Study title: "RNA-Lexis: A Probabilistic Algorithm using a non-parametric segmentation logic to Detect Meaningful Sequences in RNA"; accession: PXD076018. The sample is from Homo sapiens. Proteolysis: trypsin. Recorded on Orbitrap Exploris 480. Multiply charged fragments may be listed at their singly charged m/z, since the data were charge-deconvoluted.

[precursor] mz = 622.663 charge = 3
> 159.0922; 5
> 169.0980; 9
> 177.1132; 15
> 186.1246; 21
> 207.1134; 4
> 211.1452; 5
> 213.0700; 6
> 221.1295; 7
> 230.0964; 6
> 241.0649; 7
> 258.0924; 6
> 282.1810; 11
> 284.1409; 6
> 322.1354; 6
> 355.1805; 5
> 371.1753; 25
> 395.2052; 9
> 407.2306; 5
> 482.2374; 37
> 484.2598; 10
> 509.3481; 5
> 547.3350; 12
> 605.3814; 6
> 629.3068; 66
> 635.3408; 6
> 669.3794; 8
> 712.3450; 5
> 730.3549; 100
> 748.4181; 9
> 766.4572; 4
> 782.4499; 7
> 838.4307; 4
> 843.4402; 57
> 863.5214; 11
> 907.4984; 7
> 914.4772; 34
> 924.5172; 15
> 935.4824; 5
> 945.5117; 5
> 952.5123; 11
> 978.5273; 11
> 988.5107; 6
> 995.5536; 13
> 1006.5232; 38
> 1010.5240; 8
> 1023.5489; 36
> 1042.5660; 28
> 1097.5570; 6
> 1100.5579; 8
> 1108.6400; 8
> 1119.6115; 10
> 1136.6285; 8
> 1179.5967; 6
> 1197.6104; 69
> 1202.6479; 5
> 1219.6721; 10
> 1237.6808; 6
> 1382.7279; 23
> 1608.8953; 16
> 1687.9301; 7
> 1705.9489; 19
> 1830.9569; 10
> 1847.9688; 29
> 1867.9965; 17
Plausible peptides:
- C(cam)PLLK(cam)PWALTFSYGR (0.90)
Elemental formula: C88H132N22O21S; Backbone bonds with an ion: 12 of 14; Protein match: Fructose-bisphosphate aldolase A (ALDOA, P04075); Taxon: Homo sapiens; Observed mass: 1864.967 Da; Order not fixed by the main ion series: Y13-R15
Annotation:
m/z 730.3549: y6
m/z 1197.6104: y10
m/z 629.3068: y5
m/z 843.4402: y7
m/z 1006.5232: b8-NH3
m/z 482.2374: y4
m/z 1023.5489: b8
m/z 914.4772: y8
m/z 371.1753: b3
m/z 1382.7279: y11
m/z 1705.9489: y14
m/z 1608.8953: y13
m/z 924.5172: a7
m/z 995.5536: a8
m/z 952.5123: b7
m/z 1219.6721: b10-H2O
m/z 1119.6115: b9-NH3
m/z 484.2598: b4
m/z 395.2052: y3
m/z 1100.5579: y9
m/z 1108.6400: a9
m/z 669.3794: b5
m/z 1136.6285: b9
m/z 1687.9301: y14-H2O
m/z 258.0924: b2
m/z 1179.5967: y10-H2O
m/z 230.0964: a2
m/z 1237.6808: b10
m/z 284.1409: int(PW)
m/z 509.3481: int(PLLK(cam))
m/z 712.3450: y6-H2O
m/z 355.1805: int(PWA)
m/z 211.1452: int(PL)
m/z 159.0922: imm W
m/z 935.4824: b7-NH3